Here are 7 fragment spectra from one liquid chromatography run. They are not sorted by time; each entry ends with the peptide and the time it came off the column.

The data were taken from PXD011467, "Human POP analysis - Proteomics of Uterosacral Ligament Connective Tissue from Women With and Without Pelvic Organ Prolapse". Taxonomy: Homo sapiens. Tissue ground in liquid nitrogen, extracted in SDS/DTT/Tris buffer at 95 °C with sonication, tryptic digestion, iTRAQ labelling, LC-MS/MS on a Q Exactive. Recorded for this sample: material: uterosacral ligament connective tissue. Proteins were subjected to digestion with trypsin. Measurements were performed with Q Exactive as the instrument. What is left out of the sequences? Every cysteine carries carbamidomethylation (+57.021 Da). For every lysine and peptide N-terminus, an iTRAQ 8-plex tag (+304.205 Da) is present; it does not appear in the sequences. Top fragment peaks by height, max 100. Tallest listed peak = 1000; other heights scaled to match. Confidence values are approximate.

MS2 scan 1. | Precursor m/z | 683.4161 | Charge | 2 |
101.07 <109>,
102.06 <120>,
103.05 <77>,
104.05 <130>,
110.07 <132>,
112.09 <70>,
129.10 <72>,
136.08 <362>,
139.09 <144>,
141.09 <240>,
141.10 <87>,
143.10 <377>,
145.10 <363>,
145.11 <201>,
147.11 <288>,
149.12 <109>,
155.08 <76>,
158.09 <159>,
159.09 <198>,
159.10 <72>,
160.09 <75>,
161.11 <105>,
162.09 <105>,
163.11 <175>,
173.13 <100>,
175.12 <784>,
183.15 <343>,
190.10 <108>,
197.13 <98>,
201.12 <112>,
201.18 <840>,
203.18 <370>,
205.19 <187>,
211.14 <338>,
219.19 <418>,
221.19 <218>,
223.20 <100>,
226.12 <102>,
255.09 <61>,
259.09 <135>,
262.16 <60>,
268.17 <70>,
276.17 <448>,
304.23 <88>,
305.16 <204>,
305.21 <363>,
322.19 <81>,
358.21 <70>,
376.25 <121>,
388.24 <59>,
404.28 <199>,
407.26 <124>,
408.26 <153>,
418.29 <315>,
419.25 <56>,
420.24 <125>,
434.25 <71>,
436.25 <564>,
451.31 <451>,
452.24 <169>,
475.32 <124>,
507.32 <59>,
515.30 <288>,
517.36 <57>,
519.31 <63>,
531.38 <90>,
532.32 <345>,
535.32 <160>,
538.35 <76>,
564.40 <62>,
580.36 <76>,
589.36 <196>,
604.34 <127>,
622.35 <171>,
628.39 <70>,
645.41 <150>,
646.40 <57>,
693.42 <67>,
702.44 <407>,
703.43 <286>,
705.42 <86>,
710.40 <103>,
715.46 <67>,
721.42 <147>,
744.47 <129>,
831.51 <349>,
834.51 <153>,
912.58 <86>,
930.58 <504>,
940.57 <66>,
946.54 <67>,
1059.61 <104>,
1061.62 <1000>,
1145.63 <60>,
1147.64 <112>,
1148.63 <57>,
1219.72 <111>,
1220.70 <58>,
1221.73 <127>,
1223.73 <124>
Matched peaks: {"104.05": "imm(M)", "112.09": "imm(R-NH3)", "158.09": "y1-NH3", "175.12": "y1", "305.16": "y2-NH3", "322.19": "y2", "358.21": "int(PIF)", "408.26": "a1", "436.25": "b1", "507.32": "a2", "515.30": "y4-NH3", "532.32": "y4", "535.32": "b2", "604.34": "b3-H2O", "622.35": "b3", "628.39": "y5-NH3", "645.41": "y5", "693.42": "a4", "721.42": "b4", "744.47": "y6", "831.51": "y7", "834.51": "b5", "912.58": "y8-H2O", "930.58": "y8"}
Matches:
* MVSVLPIFR (confidence 0.99)
Retention time: 72.4 min

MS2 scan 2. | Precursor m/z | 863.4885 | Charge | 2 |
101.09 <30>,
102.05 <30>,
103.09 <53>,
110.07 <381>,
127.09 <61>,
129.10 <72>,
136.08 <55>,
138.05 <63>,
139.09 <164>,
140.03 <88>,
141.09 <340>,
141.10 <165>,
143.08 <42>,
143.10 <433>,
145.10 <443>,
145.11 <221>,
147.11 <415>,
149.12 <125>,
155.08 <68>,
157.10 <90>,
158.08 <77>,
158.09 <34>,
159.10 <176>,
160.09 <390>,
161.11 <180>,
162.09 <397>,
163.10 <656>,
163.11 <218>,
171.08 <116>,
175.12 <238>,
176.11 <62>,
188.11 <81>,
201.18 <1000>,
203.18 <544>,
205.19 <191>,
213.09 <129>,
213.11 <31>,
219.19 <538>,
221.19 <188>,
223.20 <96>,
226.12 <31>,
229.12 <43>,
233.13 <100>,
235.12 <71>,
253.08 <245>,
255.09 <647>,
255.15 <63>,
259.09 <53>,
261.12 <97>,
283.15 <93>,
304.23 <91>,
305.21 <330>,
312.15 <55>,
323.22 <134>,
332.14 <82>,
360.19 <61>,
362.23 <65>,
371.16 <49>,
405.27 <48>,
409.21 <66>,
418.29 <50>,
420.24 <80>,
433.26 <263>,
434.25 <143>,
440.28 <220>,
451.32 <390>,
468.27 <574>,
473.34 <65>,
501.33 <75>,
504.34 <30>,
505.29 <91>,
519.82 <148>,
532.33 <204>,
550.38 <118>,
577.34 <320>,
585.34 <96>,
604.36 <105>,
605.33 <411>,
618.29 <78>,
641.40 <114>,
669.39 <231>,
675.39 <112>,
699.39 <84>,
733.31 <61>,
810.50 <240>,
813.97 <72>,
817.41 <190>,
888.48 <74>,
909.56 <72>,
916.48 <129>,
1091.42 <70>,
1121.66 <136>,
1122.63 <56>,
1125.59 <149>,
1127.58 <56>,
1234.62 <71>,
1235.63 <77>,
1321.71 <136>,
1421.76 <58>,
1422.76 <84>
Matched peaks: {"110.07": "imm(H)", "136.08": "imm(Y)", "305.21": "tag ion", "409.21": "b4^2+", "440.28": "a1", "451.32": "y1", "468.27": "b1", "550.38": "y2", "577.34": "a2", "605.33": "b2", "810.50": "y4", "817.41": "b4", "888.48": "a5", "909.56": "y5", "916.48": "b5"}
Matches:
* YHPDVPYVK (confidence 0.99)
Retention time: 36.7 min

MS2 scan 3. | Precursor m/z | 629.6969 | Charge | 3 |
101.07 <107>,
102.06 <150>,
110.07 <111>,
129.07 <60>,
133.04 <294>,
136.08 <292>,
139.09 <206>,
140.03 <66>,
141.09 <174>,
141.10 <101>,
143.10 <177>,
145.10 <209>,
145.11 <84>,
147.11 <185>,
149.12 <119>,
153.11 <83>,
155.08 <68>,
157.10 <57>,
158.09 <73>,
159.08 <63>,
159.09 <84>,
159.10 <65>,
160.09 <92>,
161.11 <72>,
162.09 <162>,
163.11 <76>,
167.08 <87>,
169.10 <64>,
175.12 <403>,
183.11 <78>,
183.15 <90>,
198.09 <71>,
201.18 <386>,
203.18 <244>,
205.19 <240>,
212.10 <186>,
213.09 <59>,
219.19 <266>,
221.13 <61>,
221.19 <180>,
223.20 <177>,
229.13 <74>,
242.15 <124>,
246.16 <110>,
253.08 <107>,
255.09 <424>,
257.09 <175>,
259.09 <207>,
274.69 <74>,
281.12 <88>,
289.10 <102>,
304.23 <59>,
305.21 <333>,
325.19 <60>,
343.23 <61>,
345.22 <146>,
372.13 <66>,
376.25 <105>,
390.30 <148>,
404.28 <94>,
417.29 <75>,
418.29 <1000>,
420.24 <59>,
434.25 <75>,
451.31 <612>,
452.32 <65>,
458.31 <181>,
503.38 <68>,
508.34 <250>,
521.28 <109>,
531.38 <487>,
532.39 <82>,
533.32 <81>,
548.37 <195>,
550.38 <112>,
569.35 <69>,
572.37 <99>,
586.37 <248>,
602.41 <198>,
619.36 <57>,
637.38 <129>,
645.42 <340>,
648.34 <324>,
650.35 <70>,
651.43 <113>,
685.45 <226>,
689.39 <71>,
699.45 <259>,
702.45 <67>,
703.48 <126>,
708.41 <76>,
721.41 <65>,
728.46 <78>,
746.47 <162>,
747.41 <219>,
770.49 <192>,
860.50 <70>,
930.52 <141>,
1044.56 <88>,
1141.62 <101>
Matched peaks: {"101.07": "imm(Q)", "133.04": "imm(C(cam))", "158.09": "y1-NH3", "175.12": "y1", "229.13": "y2-NH3", "246.16": "y2", "345.22": "y3", "372.13": "int(PNC)", "390.30": "a1", "418.29": "b1", "458.31": "y4", "503.38": "a2", "531.38": "b2", "569.35": "y5-NH3", "586.37": "y5", "645.42": "b3", "699.45": "y6", "728.46": "b4-H2O", "746.47": "b4", "770.49": "y7", "930.52": "y8", "1044.56": "y9", "1141.62": "y10"}
Matches:
* ILNTPNCALQIVAR (confidence 0.99)
Retention time: 62.2 min

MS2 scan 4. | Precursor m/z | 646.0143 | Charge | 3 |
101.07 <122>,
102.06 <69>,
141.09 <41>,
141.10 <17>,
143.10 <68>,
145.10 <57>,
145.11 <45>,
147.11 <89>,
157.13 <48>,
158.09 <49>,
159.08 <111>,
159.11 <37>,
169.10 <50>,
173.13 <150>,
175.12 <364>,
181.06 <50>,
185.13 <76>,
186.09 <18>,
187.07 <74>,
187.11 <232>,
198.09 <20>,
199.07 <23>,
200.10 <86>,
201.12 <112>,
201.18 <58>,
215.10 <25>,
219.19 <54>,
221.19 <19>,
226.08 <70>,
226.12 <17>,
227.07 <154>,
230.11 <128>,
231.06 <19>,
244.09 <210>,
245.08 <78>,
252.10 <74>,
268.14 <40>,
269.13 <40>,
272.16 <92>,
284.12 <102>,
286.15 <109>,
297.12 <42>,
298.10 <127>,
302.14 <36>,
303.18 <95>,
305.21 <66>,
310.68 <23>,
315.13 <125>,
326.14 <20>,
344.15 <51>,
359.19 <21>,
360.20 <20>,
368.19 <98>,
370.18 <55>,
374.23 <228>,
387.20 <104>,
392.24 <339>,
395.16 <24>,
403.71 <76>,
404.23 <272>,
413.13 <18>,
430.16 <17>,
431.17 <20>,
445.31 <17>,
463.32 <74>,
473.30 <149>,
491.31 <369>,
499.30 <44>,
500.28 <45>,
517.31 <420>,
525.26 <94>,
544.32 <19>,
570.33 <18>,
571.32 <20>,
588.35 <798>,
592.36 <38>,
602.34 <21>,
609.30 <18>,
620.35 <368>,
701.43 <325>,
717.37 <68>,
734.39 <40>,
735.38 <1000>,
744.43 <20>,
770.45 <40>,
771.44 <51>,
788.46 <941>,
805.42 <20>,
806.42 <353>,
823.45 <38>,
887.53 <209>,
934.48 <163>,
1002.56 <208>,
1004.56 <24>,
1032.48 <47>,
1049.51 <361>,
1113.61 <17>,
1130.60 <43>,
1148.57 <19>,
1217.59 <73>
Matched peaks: {"101.07": "imm(Q)", "102.06": "imm(E)", "157.13": "int(LA-CO)", "158.09": "y1-NH3", "159.08": "int(DA-CO)", "159.11": "int(VS-CO)", "169.10": "int(VS-H2O)", "173.13": "int(SL-CO)", "175.12": "y1", "185.13": "int(LA)", "187.07": "int(DA)", "187.11": "int(VS)", "200.10": "int(AQ)", "201.12": "int(SL)", "215.10": "int(DV)", "227.07": "int(ED-H2O)", "230.11": "int(TQ)", "244.09": "int(QD)", "245.08": "int(ED)", "272.16": "int(SLA)", "284.12": "int(DVS-H2O)", "286.15": "y2-NH3", "302.14": "int(DVS)", "303.18": "y2", "315.13": "int(DAQ)", "344.15": "int(VED)", "387.20": "y3-NH3", "392.24": "b1", "404.23": "y3", "430.16": "int(DAQD)", "463.32": "a2", "473.30": "b2-H2O", "491.31": "b2", "499.30": "y4-H2O", "500.28": "y4-NH3", "517.31": "y4", "570.33": "y5-H2O", "571.32": "y5-NH3", "588.35": "y5", "592.36": "a3", "602.34": "b3-H2O", "620.35": "b3", "701.43": "y6", "717.37": "b4-H2O", "735.38": "b4", "770.45": "y7-H2O", "771.44": "y7-NH3", "788.46": "y7", "806.42": "b5", "887.53": "y8", "934.48": "b6", "1002.56": "y9", "1032.48": "b7-NH3", "1049.51": "b7", "1130.60": "y10", "1148.57": "b8", "1217.59": "b9-H2O"}
Matches:
* SVEDAQDVSLALTQR (confidence 0.99)
Retention time: 50.3 min

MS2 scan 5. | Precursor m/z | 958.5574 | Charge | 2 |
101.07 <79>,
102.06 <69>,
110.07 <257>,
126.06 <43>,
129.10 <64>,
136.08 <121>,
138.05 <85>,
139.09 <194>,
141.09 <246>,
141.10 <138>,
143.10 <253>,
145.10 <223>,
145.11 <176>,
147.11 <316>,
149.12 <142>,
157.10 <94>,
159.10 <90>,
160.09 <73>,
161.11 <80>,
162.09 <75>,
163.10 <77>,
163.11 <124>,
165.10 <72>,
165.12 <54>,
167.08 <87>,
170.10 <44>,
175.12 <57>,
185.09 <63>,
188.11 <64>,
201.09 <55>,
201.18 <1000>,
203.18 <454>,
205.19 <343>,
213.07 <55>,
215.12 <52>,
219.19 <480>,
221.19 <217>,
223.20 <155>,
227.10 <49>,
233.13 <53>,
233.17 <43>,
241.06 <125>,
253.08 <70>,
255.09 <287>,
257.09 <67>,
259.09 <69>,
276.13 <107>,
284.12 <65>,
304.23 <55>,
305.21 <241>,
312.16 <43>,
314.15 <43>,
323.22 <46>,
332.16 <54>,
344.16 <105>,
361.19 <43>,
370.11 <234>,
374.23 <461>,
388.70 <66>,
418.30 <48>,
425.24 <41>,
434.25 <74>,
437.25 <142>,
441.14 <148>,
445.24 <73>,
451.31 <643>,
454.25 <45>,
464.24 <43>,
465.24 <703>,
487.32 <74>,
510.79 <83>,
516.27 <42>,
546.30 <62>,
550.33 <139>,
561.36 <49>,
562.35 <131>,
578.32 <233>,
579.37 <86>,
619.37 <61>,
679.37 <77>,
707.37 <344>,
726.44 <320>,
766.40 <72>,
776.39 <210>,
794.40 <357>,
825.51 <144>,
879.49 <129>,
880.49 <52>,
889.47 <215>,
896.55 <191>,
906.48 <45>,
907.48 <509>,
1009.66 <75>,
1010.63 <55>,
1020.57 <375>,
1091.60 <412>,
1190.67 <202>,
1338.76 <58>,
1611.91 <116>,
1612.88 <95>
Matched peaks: {"101.07": "imm(Q)", "102.06": "imm(E)", "305.21": "tag ion", "437.25": "a1", "451.31": "y1", "465.24": "b1", "550.33": "a2", "561.36": "y2-H2O", "562.35": "y2-NH3", "578.32": "b2", "579.37": "y2", "679.37": "a3", "707.37": "b3", "726.44": "y3", "776.39": "b4-H2O", "794.40": "b4", "825.51": "y4", "889.47": "b5-H2O", "896.55": "y5", "907.48": "b5", "1020.57": "b6", "1091.60": "b7", "1190.67": "b8"}
Matches:
* CIESLIAVFQK (confidence 0.99)
Retention time: 81.8 min

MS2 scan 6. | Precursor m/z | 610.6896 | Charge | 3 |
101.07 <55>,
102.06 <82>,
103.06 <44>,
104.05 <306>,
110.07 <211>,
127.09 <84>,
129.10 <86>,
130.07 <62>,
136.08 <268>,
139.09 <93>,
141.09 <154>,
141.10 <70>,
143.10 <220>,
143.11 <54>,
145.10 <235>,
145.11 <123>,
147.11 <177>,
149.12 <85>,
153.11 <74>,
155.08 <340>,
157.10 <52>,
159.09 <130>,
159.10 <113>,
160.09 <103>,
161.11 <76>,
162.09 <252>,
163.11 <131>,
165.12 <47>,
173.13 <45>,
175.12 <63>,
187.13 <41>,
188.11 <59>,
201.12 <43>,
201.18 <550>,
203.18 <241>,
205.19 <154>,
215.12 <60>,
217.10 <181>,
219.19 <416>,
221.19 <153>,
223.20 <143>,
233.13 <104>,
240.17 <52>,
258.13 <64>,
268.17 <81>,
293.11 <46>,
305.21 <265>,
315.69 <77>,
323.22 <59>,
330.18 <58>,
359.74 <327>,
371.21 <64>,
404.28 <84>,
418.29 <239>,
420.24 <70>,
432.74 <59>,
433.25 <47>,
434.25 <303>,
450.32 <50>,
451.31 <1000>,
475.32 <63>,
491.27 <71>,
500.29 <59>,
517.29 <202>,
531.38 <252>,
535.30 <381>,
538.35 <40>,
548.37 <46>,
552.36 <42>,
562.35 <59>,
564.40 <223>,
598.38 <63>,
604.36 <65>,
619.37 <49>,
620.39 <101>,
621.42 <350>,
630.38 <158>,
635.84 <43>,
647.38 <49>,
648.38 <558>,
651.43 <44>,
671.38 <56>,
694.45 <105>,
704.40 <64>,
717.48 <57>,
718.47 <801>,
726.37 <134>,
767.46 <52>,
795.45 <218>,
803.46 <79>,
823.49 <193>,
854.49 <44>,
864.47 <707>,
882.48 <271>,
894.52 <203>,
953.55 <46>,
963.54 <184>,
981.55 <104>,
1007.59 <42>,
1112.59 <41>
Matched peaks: {"102.06": "imm(E)", "104.05": "imm(M)", "127.09": "int(PG-CO)", "155.08": "int(PG)", "305.21": "tag ion", "359.74": "y4^2+", "434.25": "b1", "451.31": "y1", "517.29": "b2-H2O", "535.30": "b2", "564.40": "y2", "620.39": "a3", "621.42": "y3", "630.38": "b3-H2O", "648.38": "b3", "718.47": "y4", "767.46": "a4", "795.45": "b4", "854.49": "a5", "864.47": "b5-H2O", "882.48": "b5", "953.55": "a6", "963.54": "b6-H2O", "981.55": "b6", "1112.59": "b7"}
Matches:
* ETLFSVMPGLK (confidence 0.99)
Retention time: 67.6 min

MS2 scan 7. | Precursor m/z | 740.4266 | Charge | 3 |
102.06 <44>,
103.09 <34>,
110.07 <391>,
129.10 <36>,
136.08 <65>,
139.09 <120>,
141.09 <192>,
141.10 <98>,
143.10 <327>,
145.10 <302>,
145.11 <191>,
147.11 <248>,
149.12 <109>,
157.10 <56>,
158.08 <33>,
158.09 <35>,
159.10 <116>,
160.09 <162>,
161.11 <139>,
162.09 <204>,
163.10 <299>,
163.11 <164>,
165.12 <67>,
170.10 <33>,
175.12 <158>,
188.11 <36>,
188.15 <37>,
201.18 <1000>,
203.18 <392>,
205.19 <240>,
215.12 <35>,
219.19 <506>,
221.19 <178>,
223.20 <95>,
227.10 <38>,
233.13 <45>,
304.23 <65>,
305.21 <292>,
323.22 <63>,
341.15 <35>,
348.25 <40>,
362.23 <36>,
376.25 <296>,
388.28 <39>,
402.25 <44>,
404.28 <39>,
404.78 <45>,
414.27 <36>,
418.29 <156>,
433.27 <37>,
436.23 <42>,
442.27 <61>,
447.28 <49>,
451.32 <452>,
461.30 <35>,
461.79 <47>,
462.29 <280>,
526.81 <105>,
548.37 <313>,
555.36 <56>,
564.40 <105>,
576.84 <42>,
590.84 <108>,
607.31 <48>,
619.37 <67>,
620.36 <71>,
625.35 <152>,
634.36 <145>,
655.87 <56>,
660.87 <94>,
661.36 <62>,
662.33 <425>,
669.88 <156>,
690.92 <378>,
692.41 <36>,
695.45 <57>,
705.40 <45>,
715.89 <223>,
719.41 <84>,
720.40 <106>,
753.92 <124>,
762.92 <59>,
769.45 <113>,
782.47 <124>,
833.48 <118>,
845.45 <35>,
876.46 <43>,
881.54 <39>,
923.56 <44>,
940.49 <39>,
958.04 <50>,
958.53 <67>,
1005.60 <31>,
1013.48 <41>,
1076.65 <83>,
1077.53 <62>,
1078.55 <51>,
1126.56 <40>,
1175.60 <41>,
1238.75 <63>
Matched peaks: {"102.06": "imm(E)", "305.21": "tag ion", "348.25": "a1", "376.25": "b1", "404.78": "b2^2+", "451.32": "y1", "462.29": "b3^2+", "526.81": "b4^2+", "564.40": "y2", "590.84": "b5^2+", "625.35": "b6-H2O^2+", "634.36": "b6^2+", "660.87": "b7-H2O^2+", "661.36": "b7-NH3^2+", "669.88": "b7^2+", "695.45": "y3", "719.41": "b8^2+", "753.92": "b9-H2O^2+", "762.92": "b9^2+", "782.47": "y4", "876.46": "b11-NH3^2+", "881.54": "y5", "923.56": "b3"}
Matches:
* AKDEQSAVSMLK (confidence 0.99)
Retention time: 38.6 min